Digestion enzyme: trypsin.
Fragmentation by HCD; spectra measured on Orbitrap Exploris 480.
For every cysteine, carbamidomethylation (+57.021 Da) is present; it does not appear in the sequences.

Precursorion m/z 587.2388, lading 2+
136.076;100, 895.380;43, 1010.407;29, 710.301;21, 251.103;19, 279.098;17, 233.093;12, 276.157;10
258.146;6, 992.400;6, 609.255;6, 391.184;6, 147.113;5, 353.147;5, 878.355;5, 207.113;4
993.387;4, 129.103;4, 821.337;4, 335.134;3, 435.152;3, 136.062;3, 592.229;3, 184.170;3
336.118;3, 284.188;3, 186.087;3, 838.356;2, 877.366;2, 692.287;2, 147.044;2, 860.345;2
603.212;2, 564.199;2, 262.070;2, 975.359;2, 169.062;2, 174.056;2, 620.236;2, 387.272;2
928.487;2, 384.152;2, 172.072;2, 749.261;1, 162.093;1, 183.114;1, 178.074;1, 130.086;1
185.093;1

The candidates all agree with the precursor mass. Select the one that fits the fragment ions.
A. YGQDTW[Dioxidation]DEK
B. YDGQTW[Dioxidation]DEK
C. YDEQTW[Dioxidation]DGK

B, that is, YDGQTW[Dioxidation]DEK. In terms of matched b and y ions, the counts are 6 for A, 10 for B and 4 for C.

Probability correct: 90%
Identified fragments:
immonium Y: 136.076
y7: 895.380
y8: 1010.407
y5: 710.301
a2: 251.103
b2: 279.098
y2: 276.157
y2-18: 258.146
y8-18: 992.400
y4: 609.255
y3: 391.184
y1: 147.113
y7-17: 878.355
y8-17: 993.387
y1-18: 129.103
y6-17: 821.337
int. TW[Dioxidation]D: 435.152
y4-17: 592.229
b3: 336.118
int. GQ: 186.087
y6: 838.356
y7-18: 877.366
y5-18: 692.287
y1-17: 130.086